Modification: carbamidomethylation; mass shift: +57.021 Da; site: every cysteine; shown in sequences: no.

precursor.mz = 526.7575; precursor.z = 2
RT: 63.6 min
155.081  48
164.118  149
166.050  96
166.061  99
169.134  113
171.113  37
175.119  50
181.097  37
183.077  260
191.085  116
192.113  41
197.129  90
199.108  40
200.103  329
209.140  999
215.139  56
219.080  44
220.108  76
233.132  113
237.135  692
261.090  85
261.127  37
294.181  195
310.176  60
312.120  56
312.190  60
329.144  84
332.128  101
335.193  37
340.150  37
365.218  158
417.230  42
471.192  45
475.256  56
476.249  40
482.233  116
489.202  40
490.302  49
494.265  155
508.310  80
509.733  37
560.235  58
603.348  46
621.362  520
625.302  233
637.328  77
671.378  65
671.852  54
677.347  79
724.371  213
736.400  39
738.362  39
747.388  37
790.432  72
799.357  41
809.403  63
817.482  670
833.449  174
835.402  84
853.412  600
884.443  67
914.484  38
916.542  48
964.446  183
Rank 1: AQEVMEAFK
Probability correct: 0.99
Modifications: none
Monoisotopic mass: 1051.5008 Da
Cleavages seen: 6 of 8
Species: Aquifex aeolicus
Observed mass: 1051.500 Da
Stretches of unproven order: A1-Q2, F8-K9
Peak labels: 183.08 -> b(2)-17, 200.10 -> b(2), 294.18 -> y(2), 312.12 -> b(3)-17, 329.14 -> b(3), 332.13 -> internal-MEA, 365.22 -> y(3), 476.25 -> y(4)-18, 482.23 -> y(8)-18^2, 489.20 -> internal-EVME, 494.27 -> y(4), 625.30 -> y(5), 724.37 -> y(6), 835.40 -> y(7)-18, 853.41 -> y(7), 964.45 -> y(8)-17

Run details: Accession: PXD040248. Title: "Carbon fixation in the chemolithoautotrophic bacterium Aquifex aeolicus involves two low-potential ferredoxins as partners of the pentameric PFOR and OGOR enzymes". Sample from Aquifex aeolicus. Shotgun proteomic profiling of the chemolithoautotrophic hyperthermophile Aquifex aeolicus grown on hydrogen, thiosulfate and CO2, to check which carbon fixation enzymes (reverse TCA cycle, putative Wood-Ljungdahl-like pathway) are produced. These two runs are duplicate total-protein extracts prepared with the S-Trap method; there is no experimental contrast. Sample conditions: strain: VF5; material: cells; medium: SME mineral medium with thiosulfate under H2/CO2; time: late exponential phase; extract: total protein extract (5% SDS), S-Trap digestion. The protease here was trypsin. Acquisition: HCD on Q Exactive.